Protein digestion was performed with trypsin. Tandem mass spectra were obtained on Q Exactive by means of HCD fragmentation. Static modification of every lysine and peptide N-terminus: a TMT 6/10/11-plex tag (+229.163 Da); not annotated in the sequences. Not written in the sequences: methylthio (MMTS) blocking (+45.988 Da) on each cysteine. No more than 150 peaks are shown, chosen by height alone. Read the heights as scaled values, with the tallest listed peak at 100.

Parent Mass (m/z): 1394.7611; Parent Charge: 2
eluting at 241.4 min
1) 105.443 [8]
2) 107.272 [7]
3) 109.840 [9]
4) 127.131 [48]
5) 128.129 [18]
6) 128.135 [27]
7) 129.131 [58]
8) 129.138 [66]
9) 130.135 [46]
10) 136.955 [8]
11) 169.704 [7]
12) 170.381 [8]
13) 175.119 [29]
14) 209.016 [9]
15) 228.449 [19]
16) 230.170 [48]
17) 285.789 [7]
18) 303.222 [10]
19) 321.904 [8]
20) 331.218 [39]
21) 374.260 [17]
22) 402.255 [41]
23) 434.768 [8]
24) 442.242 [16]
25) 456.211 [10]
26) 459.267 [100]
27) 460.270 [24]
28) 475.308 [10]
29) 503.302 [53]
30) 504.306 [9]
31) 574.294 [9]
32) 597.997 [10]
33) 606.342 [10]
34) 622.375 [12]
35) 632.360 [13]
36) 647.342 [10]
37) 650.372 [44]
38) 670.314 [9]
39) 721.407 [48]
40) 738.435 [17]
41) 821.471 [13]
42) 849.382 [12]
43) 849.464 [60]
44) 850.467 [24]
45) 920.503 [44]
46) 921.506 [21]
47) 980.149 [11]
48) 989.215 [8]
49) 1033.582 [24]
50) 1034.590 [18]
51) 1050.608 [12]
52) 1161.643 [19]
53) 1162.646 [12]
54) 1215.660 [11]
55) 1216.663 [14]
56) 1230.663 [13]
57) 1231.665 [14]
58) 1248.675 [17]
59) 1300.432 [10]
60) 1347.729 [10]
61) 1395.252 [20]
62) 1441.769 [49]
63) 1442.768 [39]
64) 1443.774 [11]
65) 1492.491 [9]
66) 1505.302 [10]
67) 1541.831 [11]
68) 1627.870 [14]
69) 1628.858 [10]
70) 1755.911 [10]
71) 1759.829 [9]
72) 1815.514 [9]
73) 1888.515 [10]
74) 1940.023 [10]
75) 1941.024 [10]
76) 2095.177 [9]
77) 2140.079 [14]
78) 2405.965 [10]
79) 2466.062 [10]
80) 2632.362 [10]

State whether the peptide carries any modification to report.
No, there is none to report.

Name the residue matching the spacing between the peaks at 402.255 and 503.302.
The separation is 101.047, consistent with threonine (T) at residue mass 101.048.

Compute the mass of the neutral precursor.
The value is 2787.508 Da, the product of (m/z − 1.00728) and 2.

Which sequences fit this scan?
TATFAQALQSVPETQVSLLDNGLR [99%]

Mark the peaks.
459.267 y4, 129.138 reporter, 849.464 b6, 129.131 reporter, 503.302 b3, 1441.769 y13, 127.131 reporter, 230.170 whole tag, 721.407 b5, 130.135 reporter, 920.503 b7, 650.372 b4, 402.255 b2, 1442.768 y13 iso1, 331.218 b1, 175.119 y1, 128.135 reporter, 1033.582 b8, 460.270 y4 iso1, 850.467 b6 iso1, 921.506 b7 iso1, 1161.643 b9, 1034.590 b8 iso1, 128.129 reporter, 374.260 a2, 1248.675 b10, 442.242 y4-17, 1627.870 y15, 1231.665 b10-18 iso1, 1216.663 y11 iso1, 1230.663 b10-18, 632.360 b4-18, 821.471 a6, 1162.646 b9 iso1, 622.375 a4, 1215.660 y11, 1443.774 y13 iso2, 475.308 a3, 1755.911 y16, 303.222 a1, 456.211 int. PETQ, 504.306 b3 iso1, 574.294 y5

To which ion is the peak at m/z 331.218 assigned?
m/z 331.218 is b1: the first residue (T), charge 1+.